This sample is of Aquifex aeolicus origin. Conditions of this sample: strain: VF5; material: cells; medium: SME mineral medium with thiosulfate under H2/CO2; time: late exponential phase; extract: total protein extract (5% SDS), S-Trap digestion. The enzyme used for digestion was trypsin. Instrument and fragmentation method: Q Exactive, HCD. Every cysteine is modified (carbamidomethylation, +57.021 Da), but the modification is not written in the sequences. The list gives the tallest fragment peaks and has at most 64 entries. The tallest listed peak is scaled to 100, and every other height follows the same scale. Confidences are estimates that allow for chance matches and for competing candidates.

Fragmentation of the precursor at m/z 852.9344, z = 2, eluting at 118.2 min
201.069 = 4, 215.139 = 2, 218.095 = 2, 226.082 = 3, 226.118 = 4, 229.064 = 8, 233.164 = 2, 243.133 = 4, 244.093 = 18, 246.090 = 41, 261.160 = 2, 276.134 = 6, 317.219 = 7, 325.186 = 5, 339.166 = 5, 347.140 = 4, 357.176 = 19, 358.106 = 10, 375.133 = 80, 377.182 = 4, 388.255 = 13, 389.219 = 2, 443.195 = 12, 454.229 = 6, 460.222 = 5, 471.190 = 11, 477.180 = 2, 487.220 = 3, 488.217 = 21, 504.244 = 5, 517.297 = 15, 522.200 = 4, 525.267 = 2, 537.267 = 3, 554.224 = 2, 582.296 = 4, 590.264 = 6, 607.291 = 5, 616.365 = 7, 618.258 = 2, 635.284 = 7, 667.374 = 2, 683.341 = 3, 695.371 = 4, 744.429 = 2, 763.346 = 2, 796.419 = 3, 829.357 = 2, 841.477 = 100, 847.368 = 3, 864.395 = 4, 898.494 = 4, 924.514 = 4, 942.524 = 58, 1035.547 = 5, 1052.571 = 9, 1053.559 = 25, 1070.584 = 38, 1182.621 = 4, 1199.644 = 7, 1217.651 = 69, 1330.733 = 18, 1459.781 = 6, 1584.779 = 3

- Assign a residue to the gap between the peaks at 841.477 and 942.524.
  The observed gap, 101.047, agrees with the residue mass of threonine (T), 101.048.

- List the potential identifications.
  MNELFQTPQVEAGIK
Probability correct: 99%

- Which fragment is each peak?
  317.219 -> y3; 388.255 -> y4; 517.297 -> y5; 616.365 -> y6; 744.429 -> y7; 841.477 -> y8; 942.524 -> y9; 1070.584 -> y10; 1217.651 -> y11; 1330.733 -> y12; 1459.781 -> y13; 246.090 -> b2; 375.133 -> b3; 488.217 -> b4; 635.284 -> b5; 763.346 -> b6; 864.395 -> b7; 924.514 -> y9-H2O; 1052.571 -> y10-H2O; 1053.559 -> y10-NH3; 1199.644 -> y11-H2O; 229.064 -> b2-NH3; 358.106 -> b3-NH3; 471.190 -> b4-NH3; 618.258 -> b5-NH3; 847.368 -> b7-NH3; 218.095 -> a2; 347.140 -> a3; 460.222 -> a4; 607.291 -> a5; 215.139 -> internal EL-CO; 226.082 -> internal NE-H2O; 226.118 -> internal PQ; 233.164 -> internal LF-CO; 243.133 -> internal EL; 244.093 -> internal NE; 261.160 -> internal LF; 276.134 -> internal FQ; 325.186 -> internal PQV; 339.166 -> internal NEL-H2O; 357.176 -> internal NEL; 377.182 -> internal FQT; 389.219 -> internal LFQ; 454.229 -> internal PQVE; 504.244 -> internal NELF; 525.267 -> internal PQVEA

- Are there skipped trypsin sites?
  No, none.

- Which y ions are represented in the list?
  y3, y4, y5, y6, y7, y8, y9, y10, y11, y12 and y13.